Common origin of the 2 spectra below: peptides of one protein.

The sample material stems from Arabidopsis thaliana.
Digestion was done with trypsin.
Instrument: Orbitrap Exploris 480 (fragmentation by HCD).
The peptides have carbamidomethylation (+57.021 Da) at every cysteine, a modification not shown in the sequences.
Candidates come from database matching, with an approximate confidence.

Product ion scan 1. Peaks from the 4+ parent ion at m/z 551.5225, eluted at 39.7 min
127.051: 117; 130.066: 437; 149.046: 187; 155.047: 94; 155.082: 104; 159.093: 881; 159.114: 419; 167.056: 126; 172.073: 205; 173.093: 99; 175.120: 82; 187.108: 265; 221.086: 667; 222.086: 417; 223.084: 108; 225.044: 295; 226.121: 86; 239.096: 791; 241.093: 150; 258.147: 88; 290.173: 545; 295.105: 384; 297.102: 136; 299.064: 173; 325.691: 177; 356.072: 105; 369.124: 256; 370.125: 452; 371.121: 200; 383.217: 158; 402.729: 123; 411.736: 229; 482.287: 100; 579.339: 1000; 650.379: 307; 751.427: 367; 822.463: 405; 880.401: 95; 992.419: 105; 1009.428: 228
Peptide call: GNLSHQENEWSVATAPVHAR, 99%
Fragment assignments:
y1 175.120
y3 383.217
y4 482.287
y5 579.339
y5^2 290.173
y6 650.379
y6^2 325.691
y7 751.427
y8 822.463
y8^2 411.736
b2 172.073
b8 880.401
b9 1009.428
y8-H2O^2 402.729
b2-NH3 155.047
b9-NH3 992.419
int. AT-H2O 155.082
int. SV-CO 159.114
int. AT 173.093
int. SV 187.108
int. SVA 258.147
imm(W) 159.093

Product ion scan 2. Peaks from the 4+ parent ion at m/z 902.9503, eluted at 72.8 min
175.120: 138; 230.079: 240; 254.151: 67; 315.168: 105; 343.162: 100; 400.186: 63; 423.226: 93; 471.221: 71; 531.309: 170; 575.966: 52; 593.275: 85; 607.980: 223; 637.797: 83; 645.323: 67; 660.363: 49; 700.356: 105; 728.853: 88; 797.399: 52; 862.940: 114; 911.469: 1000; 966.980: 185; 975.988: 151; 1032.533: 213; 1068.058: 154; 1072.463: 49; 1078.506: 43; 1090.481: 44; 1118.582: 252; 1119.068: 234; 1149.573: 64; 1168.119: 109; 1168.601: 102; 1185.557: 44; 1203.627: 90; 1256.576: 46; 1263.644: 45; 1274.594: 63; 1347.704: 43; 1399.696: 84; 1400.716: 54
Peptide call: DGGLGADGTATSSLAVTAIEPPLDHLAGSHHEPMKR, 99%
Fragment assignments:
y1 175.120
y4 531.309
y10 1149.573
y12 1399.696
y12^2 700.356
y15^2 862.940
y16^2 911.469
y16^3 607.980
y17^2 975.988
y18^2 1032.533
y19^2 1068.058
y20^2 1118.582
y21^2 1168.119
y22^2 1203.627
b3 230.079
b4 343.162
b5 400.186
b6 471.221
b13 1090.481
b15 1274.594
y17-H2O^2 966.980
b13-H2O 1072.463
b14-H2O 1185.557
b15-H2O 1256.576
a4 315.168
int. PPLD 423.226

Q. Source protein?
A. Two-component response regulator-like APRR1 (APRR1, Q9LKL2).

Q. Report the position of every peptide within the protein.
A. GNLSHQENEWSVATAPVHAR (191-210), DGGLGADGTATSSLAVTAIEPPLDHLAGSHHEPMKR (211-246).

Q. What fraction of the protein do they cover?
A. They cover 56 of 618 residues (9%).